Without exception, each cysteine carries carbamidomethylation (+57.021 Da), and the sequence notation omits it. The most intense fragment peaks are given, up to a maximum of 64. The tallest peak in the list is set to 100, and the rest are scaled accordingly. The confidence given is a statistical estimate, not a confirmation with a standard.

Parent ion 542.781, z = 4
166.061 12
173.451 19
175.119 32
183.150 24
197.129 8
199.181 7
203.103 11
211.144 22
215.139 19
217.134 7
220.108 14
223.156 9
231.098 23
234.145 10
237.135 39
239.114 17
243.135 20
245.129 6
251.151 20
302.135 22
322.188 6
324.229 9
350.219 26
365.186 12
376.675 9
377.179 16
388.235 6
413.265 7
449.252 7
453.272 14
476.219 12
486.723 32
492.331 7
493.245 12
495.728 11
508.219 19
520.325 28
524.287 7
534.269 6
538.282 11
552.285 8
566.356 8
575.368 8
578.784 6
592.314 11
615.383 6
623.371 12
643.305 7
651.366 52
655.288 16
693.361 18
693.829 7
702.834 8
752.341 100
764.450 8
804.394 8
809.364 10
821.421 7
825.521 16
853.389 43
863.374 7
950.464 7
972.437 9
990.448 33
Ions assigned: {"y1+ +R": 175.119, "y3+ +SD": 377.179, "y4+ +M": 508.219, "y5+ +F": 655.288, "y6+ +P": 752.341, "y6++": 376.675, "y7+ +T": 853.389, "y8+ +H": 990.448, "y8++": 495.728, "y12++": 702.834, "b2+ +VH": 237.135, "b3+ +L": 350.219, "b5+ +LG": 520.325, "b6+ +M": 651.366, "b7+ +L": 764.450, "y8-H2O+": 972.437, "y8-H2O++": 486.723, "y10-H2O++": 578.784, "y11-H2O++": 643.305, "y12-H2O++": 693.829, "b10-H2O++": 524.287, "a5+": 492.331, "a6+": 623.371, "precursor-H2O++++": 538.282, "internal LT-H2O": 197.129, "internal TE-CO": 203.103, "internal LT": 215.139, "internal PF-CO": 217.134, "internal HL-CO": 223.156, "internal TE": 231.098, "internal HT": 239.114, "internal PF": 245.129, "internal HL": 251.151, "internal TEA": 302.135, "internal AIH": 322.188, "internal IHTP": 449.252}
Candidates, best first:
- VHLLGMLTEAIHTPFMSDR | 99%
Modifications: none | Chemical formula: C96H154N26O27S2 | Matched intensity: 68% | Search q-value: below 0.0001 | Organism: Fusobacterium nucleatum | Precursor neutral mass: 2167.095 Da | Stretches of unproven order: V1-H2, L4-G5, T8-I11, S17-D18

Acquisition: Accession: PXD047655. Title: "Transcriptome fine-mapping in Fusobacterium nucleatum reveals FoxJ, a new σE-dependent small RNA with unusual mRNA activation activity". The material is from Fusobacterium nucleatum subsp. nucleatum ATCC 23726. Conditions of this sample: strain: ATCC 23726; material: cells; genome: NZ_CP028109.1. Protease used: trypsin. The mass spectrometer used was Orbitrap Fusion, with HCD as the fragmentation method.